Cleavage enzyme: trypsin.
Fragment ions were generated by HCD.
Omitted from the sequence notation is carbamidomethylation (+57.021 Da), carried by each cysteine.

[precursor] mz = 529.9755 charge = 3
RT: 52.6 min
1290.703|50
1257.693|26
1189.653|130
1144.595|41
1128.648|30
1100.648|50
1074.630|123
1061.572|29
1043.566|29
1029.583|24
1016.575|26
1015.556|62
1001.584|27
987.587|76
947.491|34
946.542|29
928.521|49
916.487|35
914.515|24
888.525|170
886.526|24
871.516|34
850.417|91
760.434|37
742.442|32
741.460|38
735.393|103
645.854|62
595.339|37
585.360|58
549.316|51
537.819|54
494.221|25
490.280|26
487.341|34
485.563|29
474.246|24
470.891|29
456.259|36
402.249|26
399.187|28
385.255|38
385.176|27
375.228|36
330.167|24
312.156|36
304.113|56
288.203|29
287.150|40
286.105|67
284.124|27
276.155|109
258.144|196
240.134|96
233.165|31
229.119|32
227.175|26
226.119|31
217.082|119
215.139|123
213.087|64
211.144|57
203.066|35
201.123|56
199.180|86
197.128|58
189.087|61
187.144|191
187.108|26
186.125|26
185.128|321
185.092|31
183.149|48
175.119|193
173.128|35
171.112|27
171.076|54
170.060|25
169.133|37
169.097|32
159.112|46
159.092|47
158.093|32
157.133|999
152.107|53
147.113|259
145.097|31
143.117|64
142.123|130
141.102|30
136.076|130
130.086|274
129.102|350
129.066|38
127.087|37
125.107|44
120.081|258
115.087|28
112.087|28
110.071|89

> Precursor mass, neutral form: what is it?
Subtract 1.00728 from the m/z and multiply the result by 3: 1586.905 Da.

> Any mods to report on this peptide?
No, there is none to report.

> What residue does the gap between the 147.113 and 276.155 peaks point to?
The gap is 129.042, which matches glutamate (E), residue mass 129.043.

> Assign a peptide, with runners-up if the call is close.
ALLTDSVFRPLVEK
Certainty: confident, 99%
Other candidates: none

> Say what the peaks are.
157.133 a2 | 129.102 y1-18 | 185.128 b2 | 130.086 y1-17 | 147.113 y1 | 120.081 Imm-F | 258.144 y2-18 | 187.144 LT-28 internal | 888.525 y7 | 1189.653 y10 | 215.139 LT internal | 1074.630 y9 | 217.082 TD internal | 276.155 y2 | 199.180 LL-28 internal | 987.587 y8 | 286.105 TDS-18 internal | 645.854 y11^2 | 189.087 TD-28 internal | 585.360 y5 | 197.128 LT-18 internal | 304.113 TDS internal | 201.123 VE-28 internal | 537.819 y9^2 | 1290.703 y11 | 159.112 SV-28 internal | 741.460 y6 | 375.228 y3 | 312.156 LTD-18 internal | 203.066 DS internal | 229.119 VE internal | 169.097 SV-18 internal | 112.087 Imm-R-17 | 227.175 LL internal | 187.108 SV internal | 490.280 SVFR internal | 330.167 LTD internal
Probable co-eluting peptide: IPDWFLNR (2+), giving 175.119 y1 | 211.144 b2 | 402.249 y3 | 549.316 y4 | 735.393 y5 | 850.417 y6